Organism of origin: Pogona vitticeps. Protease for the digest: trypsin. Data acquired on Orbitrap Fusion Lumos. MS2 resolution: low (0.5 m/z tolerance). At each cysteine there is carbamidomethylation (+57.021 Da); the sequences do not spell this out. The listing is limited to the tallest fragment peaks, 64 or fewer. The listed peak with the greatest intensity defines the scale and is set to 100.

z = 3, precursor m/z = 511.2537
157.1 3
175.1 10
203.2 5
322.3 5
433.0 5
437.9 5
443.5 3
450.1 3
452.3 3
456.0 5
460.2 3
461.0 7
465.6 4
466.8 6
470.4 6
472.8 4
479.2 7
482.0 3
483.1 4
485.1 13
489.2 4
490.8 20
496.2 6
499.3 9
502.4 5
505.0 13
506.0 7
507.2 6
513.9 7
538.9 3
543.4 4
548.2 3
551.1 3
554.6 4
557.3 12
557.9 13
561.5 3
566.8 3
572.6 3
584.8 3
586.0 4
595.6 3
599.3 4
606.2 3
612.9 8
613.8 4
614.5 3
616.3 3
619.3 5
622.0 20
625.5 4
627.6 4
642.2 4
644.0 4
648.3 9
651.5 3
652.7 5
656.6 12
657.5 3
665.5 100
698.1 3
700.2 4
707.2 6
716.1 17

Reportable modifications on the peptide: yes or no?
None to report.

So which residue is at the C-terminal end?
Arginine, R.

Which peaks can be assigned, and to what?
* 665.5 = y12 2+
* 622.0 = y11 2+
* 716.1 = y13 2+
* 505.0 = y9-H2O 2+
* 557.3 = y10 2+
* 656.6 = y12-H2O 2+ or y12-NH3 2+
* 175.1 = y1
* 499.3 = y4-H2O or b10-H2O 2+
* 203.2 = b2
* 460.2 = y3
* 616.3 = y5

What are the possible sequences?
- TTSESSVHSVGRER [firm]